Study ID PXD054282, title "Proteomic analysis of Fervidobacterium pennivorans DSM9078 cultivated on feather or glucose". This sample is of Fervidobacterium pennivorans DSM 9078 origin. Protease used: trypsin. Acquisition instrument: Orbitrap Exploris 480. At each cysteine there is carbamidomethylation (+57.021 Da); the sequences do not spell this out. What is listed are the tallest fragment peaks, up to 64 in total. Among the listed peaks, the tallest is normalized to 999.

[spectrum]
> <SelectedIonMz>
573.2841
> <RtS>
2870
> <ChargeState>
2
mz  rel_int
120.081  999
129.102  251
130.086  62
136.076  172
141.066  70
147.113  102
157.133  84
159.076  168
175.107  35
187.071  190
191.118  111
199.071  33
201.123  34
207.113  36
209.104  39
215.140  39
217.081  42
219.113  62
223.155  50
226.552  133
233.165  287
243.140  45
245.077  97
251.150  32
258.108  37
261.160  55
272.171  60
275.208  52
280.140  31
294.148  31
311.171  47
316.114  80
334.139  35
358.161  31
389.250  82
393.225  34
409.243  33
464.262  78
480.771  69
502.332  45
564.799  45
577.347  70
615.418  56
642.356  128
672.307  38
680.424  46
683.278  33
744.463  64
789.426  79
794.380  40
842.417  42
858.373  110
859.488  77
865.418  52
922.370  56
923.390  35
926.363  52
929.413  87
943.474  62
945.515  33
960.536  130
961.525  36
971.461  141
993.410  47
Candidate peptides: {"DIRPISCEVG": "outside chance"}
Neutral mass: 1144.554 Da
Peak annotations: y2 at 175.107, a2 at 201.123, b4-H2O at 464.262, b5-H2O at 577.347, b7 at 842.417, b8 at 971.461